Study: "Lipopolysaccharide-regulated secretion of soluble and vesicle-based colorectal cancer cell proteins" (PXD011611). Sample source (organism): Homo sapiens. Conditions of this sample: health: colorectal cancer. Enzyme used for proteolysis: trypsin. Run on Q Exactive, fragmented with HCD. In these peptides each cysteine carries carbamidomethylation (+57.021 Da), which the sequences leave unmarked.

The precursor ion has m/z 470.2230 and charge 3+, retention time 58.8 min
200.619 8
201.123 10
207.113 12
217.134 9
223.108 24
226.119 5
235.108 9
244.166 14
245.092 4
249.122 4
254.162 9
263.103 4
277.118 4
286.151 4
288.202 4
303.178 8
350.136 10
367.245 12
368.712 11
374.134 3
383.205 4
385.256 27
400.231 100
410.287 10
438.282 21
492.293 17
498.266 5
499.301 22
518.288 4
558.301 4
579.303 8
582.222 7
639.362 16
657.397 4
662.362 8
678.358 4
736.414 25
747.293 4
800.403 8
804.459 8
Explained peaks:
y_3 2+: 200.619
int(SF-CO): 207.113
a_2: 223.108
int(PQ): 226.119
int(SF): 235.108
int(FD): 263.103
y_2-NH3: 286.151
y_2: 303.178
int(SFD): 350.136
y_3-NH3: 383.205
y_3: 400.231
y_4: 499.301
b_5-H2O: 582.222
y_5: 662.362
b_6: 747.293
Interpretation: SYSFDFYVPQR, 90%
Calculated monoisotopic mass: 1407.6459 Da | Precursor error: +0.9 ppm | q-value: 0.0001 | Taxon: Homo sapiens | Residues whose order the peaks leave open: S1-F6, Q10-R11